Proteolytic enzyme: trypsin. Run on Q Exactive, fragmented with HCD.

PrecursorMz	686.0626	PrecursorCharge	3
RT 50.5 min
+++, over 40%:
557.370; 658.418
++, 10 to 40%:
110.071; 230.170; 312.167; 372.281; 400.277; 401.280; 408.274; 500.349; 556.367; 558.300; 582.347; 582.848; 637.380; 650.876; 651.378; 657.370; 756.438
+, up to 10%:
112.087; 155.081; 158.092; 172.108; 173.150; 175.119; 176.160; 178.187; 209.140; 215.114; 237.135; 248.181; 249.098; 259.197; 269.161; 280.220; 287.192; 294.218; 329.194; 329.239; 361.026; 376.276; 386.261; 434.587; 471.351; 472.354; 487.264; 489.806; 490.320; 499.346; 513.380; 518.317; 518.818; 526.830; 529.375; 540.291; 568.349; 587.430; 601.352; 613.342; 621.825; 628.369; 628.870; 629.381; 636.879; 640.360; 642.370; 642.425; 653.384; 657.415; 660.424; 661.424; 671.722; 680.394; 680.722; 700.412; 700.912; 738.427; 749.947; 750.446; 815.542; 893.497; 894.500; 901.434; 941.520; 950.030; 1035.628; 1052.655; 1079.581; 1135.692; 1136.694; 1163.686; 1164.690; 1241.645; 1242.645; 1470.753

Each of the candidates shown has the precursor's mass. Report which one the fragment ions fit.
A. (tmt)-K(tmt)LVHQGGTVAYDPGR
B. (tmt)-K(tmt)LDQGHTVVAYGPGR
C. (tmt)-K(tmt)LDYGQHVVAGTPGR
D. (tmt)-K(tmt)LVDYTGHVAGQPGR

C ((tmt)-K(tmt)LDYGQHVVAGTPGR). Compare the matched b and y ions: 5 for A, 8 for B, 20 for C and 5 for D.

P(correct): 99%
Peaks accounted for: 110.071 [immonium H] | 112.087 [immonium R-NH3] | 158.092 [y(1)-NH3] | 175.119 [y(1)] | 215.114 [y(2)-NH3] | 230.170 [tag ion] | 294.218 [b(1)²⁺] | 312.167 [y(3)-NH3] | 329.194 [y(3)] | 408.274 [b(3)²⁺] | 487.264 [y(5)] | 489.806 [b(4)²⁺] | 518.317 [b(5)²⁺] | 518.818 [b(5)²⁺ M+1] | 540.291 [y(6)-H2O] | 558.300 [y(6)] | 582.347 [b(6)²⁺] | 582.848 [b(6)²⁺ M+1] | 587.430 [b(1)] | 650.876 [b(7)²⁺] | 651.378 [b(7)²⁺ M+1] | 657.370 [y(7)] | 680.394 [precursor-NH3³⁺] | 700.412 [b(8)²⁺] | 738.427 [y(8)-H2O] | 749.947 [b(9)²⁺] | 756.438 [y(8)] | 815.542 [b(3)] | 893.497 [y(9)] | 1035.628 [b(5)] | 1135.692 [a(6)] | 1136.694 [a(6) M+1] | 1163.686 [b(6)] | 1164.690 [b(6) M+1] | 1241.645 [y(12)]